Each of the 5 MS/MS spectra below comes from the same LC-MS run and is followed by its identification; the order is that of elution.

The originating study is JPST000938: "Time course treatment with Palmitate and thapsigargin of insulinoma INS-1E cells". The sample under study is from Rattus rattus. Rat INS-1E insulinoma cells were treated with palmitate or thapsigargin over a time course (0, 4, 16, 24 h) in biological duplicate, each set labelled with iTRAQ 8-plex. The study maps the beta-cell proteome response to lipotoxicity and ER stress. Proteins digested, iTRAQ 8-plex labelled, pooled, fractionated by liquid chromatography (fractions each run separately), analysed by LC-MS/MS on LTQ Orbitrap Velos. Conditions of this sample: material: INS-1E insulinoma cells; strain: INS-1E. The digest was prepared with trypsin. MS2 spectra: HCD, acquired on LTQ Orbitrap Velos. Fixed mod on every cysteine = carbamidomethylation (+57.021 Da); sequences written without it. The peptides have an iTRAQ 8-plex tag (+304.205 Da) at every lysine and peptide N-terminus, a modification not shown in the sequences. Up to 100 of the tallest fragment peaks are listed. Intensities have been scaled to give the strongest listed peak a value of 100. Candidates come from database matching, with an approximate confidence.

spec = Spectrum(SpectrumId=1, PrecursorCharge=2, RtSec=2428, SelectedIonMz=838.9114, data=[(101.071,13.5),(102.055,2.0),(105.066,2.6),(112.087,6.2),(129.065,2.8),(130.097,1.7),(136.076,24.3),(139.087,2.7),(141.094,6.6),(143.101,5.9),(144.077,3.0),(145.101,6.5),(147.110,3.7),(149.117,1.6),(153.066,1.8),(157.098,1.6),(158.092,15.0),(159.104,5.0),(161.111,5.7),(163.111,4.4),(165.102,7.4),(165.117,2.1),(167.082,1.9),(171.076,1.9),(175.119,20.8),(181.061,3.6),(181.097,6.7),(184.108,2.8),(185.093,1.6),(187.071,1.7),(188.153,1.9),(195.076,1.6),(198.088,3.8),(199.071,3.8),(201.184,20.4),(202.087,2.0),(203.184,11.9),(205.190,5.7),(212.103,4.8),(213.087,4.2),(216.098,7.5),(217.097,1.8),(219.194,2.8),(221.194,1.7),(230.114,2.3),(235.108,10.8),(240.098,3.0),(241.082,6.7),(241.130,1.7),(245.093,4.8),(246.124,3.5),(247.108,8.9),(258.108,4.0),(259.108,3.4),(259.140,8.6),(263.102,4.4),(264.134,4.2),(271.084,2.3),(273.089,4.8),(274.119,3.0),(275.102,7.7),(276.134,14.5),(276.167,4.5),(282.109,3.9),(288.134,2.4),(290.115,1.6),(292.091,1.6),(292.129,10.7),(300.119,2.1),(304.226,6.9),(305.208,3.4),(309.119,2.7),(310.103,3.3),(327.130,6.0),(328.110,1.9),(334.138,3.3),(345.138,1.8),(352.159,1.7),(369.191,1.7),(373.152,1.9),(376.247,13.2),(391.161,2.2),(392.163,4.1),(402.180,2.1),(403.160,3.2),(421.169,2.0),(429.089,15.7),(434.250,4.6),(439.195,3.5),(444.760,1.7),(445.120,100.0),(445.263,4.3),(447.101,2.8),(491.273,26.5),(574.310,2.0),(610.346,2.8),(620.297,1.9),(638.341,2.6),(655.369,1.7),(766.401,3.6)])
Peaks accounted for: imm(Q) 101.071, imm(E) 102.055, imm(R-NH3) 112.087, imm(Y) 136.076, y1-NH3 158.092, y1 175.119, y2-NH3 259.140, y2 276.167, intact tag 305.208, int(QES-H2O) 327.130, int(QES) 345.138, b1 376.247, int(DFQ) 391.161, int(YQE-H2O) 403.160, int(YQE) 421.169, int(FQY) 439.195, b2 491.273, a3 610.346, y5 620.297, b3 638.341, b4 766.401
Match: ADFQYQESQTR - 99%
Modified residues: only the fixed ones
Calculated monoisotopic mass: 1675.8109 Da

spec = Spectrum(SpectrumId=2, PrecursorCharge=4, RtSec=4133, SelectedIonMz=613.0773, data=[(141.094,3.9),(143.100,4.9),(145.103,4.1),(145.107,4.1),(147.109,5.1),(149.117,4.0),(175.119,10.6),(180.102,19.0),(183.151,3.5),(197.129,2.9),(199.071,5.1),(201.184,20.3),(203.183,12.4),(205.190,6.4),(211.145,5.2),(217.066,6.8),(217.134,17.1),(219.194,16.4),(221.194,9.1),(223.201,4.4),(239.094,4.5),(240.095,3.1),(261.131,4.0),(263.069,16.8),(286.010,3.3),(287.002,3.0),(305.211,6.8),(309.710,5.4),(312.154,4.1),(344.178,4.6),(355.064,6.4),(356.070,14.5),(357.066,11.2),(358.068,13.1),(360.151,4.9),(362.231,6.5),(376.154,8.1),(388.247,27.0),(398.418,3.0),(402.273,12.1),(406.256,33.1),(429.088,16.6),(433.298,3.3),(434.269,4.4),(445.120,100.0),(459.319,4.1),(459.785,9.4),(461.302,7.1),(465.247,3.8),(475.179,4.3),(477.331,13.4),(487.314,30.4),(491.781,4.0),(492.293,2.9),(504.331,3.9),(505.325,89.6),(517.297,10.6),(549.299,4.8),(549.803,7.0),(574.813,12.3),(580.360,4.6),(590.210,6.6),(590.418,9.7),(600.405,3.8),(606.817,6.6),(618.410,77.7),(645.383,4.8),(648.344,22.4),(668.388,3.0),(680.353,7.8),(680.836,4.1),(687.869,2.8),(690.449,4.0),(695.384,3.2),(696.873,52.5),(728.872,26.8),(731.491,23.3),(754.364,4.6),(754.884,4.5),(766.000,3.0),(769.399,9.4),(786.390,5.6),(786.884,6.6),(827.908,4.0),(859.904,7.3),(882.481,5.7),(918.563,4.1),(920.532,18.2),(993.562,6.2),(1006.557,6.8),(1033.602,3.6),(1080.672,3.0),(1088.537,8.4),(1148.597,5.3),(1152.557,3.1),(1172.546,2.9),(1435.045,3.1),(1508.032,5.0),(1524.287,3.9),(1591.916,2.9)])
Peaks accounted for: y1 175.119, intact tag 305.211, int(DPF) 360.151, int(LM[Oxidation]D) 376.154, y4-CH4SO 2+ 402.273, b1 406.256, y4 2+ 434.269, y5-CH4SO 2+ 459.785, int(DPFD) 475.179, a2 477.331, b2-H2O 487.314, y5 2+ 491.781, b2 505.325, y6-CH4SO 2+ 517.297, y6 2+ 549.299, y7-CH4SO 2+ 574.813, int(PFDDD) 590.210, a3 590.418, b3-H2O 600.405, y7 2+ 606.817, b3 618.410, y8-CH4SO 2+ 648.344, y8 2+ 680.353, y3-CH4SO 690.449, y9-CH4SO 2+ 696.873, y9 2+ 728.872, b4 731.491, y10 2+ 786.390, y10 2+ iso1 786.884, y11-CH4SO 2+ 827.908, y11 2+ 859.904, y5-CH4SO 918.563, b6 993.562, y6-CH4SO 1033.602
Match: TVILM[Oxidation]DPFDDDLM[Oxidation]KR - 99%
Modified residues: oxidation on M5 and oxidation on M13
Calculated monoisotopic mass: 2448.2854 Da

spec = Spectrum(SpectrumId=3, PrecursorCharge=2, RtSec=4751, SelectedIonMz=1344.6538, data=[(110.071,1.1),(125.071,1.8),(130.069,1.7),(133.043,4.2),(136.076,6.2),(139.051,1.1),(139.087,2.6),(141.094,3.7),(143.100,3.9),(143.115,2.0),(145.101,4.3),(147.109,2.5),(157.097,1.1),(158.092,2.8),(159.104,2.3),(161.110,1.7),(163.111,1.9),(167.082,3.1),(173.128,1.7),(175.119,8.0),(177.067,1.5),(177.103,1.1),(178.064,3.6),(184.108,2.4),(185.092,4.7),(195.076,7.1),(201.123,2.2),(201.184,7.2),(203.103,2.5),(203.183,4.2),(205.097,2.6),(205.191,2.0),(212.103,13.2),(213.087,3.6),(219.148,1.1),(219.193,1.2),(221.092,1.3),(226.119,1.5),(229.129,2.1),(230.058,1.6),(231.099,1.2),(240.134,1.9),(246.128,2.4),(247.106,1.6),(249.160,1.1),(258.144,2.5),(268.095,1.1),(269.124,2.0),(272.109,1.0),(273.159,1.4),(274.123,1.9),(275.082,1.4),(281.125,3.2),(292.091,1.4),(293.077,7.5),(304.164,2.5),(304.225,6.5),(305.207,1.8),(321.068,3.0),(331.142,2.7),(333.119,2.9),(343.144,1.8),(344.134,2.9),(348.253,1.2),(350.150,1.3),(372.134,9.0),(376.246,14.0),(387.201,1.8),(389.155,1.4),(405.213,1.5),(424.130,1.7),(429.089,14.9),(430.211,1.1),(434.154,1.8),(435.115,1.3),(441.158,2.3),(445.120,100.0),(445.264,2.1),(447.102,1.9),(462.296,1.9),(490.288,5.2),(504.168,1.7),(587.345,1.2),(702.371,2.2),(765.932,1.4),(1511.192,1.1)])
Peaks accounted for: imm(C(cam)) 133.043, imm(Y) 136.076, y1-NH3 158.092, y1 175.119, y2 304.164, a1 348.253, b1 376.246, y3-H2O 387.201, y3 405.213, a2 462.296, b2 490.288, b3 587.345, b4 702.371
Match: ANPDPNCCLGVFGLSLYTTER - 90%
Modified residues: only the fixed ones
Calculated monoisotopic mass: 2687.2990 Da

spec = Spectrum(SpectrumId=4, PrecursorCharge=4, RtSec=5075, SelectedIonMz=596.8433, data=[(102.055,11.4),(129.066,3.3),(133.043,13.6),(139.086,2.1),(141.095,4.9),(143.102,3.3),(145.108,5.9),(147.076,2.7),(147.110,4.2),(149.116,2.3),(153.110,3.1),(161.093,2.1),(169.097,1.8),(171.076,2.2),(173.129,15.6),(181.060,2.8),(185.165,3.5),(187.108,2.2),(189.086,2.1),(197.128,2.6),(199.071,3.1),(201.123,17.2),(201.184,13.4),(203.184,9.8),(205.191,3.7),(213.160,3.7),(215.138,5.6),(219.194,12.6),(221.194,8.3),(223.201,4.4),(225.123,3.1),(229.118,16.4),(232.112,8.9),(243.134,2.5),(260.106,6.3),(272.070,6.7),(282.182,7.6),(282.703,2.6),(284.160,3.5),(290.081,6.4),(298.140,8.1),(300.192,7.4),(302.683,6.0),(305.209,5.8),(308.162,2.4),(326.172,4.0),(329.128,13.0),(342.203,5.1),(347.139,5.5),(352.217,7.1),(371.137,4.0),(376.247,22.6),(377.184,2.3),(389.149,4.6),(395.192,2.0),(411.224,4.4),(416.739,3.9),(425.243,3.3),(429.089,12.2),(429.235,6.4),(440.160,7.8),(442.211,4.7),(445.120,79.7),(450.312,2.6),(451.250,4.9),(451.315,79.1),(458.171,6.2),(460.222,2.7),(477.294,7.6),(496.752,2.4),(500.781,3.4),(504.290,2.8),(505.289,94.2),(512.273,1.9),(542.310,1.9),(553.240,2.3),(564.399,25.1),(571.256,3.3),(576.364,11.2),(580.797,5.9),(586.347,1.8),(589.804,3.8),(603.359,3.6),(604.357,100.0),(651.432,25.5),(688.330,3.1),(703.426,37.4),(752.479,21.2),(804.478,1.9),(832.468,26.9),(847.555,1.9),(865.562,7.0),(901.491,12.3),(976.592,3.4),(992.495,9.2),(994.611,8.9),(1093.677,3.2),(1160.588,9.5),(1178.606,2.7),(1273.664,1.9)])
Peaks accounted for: imm(E) 102.055, imm(C(cam)) 133.043, int(TS-CO) 161.093, int(VS-H2O) 169.097, int(TS-H2O) 171.076, int(SL-CO) 173.129, int(LV-CO) 185.165, int(VS) 187.108, int(TS) 189.086, int(LT-H2O) 197.128, int(SL) 201.123, int(LV) 213.160, int(LT) 215.138, int(EL-H2O) 225.123, int(EV) 229.118, int(CV-CO) 232.112, int(EL) 243.134, int(CV) 260.106, int(EC-H2O) 272.070, int(VSL-H2O) 282.182, y2 2+ 282.703, int(EC) 290.081, int(VSL) 300.192, intact tag 305.209, int(CVS-H2O) 329.128, int(LVE) 342.203, int(CVS) 347.139, int(VEC-H2O) 371.137, b1 376.247, int(VEC) 389.149, int(SLVE) 429.235, y1 451.315, int(CVSL) 460.222, a2 477.294, b2 505.289, y2 564.399, a3 576.364, b3-H2O 586.347, b3 604.357, y3 651.432, b4 703.426, y4 752.479, a5 804.478, b5 832.468, y5-H2O 847.555, y5 865.562, y6-H2O 976.592, b6 992.495, y6 994.611, y7 1093.677, b8-H2O 1160.588, b8 1178.606, b9-H2O 1273.664
Match: AEVVECVSLVELTSLK - 99%
Modified residues: only the fixed ones
Calculated monoisotopic mass: 2383.3494 Da

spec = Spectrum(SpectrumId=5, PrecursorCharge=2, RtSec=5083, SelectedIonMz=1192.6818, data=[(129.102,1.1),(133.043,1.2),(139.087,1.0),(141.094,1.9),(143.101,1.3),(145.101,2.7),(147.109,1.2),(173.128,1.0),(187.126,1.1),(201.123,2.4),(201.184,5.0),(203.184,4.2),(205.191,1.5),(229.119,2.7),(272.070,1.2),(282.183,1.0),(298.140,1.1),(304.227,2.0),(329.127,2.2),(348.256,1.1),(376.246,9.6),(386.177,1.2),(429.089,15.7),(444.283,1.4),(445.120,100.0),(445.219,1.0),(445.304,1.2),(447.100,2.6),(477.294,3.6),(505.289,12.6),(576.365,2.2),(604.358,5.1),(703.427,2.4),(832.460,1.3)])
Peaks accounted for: imm(C(cam)) 133.043, a1 348.256, b1 376.246, a2 477.294, b2 505.289, a3 576.365, b3 604.358, b4 703.427, b5 832.460
Match: AEVVECVSLVELTSLK - 90%
Modified residues: only the fixed ones
Calculated monoisotopic mass: 2383.3494 Da